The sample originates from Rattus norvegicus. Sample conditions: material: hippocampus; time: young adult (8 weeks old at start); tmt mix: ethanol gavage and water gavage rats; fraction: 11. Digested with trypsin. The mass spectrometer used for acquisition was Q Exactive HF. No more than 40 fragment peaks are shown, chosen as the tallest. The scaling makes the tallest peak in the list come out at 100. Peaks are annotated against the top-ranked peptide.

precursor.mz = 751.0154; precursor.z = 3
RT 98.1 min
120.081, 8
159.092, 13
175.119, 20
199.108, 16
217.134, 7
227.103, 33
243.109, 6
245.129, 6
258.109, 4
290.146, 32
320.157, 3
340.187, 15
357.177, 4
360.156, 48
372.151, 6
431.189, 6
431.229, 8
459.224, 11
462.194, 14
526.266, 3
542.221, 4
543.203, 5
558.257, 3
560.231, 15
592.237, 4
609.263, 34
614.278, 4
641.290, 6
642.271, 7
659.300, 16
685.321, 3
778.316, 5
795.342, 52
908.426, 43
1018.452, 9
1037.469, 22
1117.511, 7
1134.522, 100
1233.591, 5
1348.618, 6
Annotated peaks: 175.119 y1; 290.146 y2; 462.194 y4; 609.263 y5; 795.342 y6; 908.426 y7; 1037.469 y8; 1134.522 y9; 1233.591 y10; 1348.618 y11; 431.189 b4; 560.231 b5; 659.300 b6; 1018.452 b9; 1117.511 b10; 592.237 y5-NH3; 778.316 y6-NH3; 542.221 b5-H2O; 543.203 b5-NH3; 641.290 b6-H2O; 642.271 b6-NH3; 199.108 internal PE-CO; 217.134 internal PF-CO; 227.103 internal PE; 243.109 internal NQ; 245.129 internal PF; 258.109 internal QE; 340.187 internal PEL; 357.177 internal QEV; 360.156 internal PFD; 372.151 internal NQE; 459.224 internal VPFD; 526.266 internal PELW; 685.321 internal PFDVPE; 120.081 immonium F; 159.092 immonium W
Rank 1: TSNQEVPFDVPELWFGDDR (very high)
Mass error: +0.6 ppm; Explained intensity: 97%; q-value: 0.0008; Protein match: Leucine-rich PPR motif-containing protein, mitochondrial (Lrpprc, Q5SGE0); Position in protein: 1001-1019; Taxon: Rattus norvegicus